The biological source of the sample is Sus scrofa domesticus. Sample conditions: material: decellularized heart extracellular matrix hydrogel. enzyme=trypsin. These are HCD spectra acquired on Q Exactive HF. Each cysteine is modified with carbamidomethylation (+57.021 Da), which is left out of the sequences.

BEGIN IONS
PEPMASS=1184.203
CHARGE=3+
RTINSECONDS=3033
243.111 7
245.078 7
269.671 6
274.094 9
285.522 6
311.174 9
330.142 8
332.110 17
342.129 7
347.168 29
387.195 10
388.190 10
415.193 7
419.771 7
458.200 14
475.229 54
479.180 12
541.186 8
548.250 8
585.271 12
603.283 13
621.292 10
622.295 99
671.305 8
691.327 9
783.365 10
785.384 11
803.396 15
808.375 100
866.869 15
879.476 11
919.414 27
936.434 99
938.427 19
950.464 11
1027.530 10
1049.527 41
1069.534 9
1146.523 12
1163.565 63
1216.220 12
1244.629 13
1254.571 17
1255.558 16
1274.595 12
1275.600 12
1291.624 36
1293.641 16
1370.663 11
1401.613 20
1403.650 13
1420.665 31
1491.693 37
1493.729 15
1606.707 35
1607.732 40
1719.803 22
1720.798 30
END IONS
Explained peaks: y3 = 347.168; y4 = 475.229; y5 = 622.295; y6 = 808.375; y7 = 936.434; y8 = 1049.527; y9 = 1163.565; y10 = 1291.624; y11 = 1420.665; y12 = 1491.693; y13 = 1606.707; y14 = 1719.803; b5 = 621.292; b10 = 1254.571; b11 = 1401.613; b14^2+ = 866.869; y3-NH3 = 330.142; y4-NH3 = 458.200; y7-NH3 = 919.414; y9-NH3 = 1146.523; y10-NH3 = 1274.595; y11-NH3 = 1403.650; b5-H2O = 603.283; b7-H2O = 803.396; internal QN = 243.111; internal ED = 245.078; internal SED = 332.110; internal FSED = 479.180; y10-NH3 iso1 = 1275.600; y14 iso1 = 1720.798
Best candidate: EKESFSLCCLFSEDVLDAEQNIQWFQDGR [high]
Modifications: only the fixed ones | Formula: C154H228N40O53S2 | Calculated mass: 3549.5817 Da | Explained intensity: 74% | Bond coverage: 16 of 28 | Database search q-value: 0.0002 | Observed mass: 3549.587 Da | Stretches of unproven order: E1-F5, S6-L10, S12-D14, D27-R29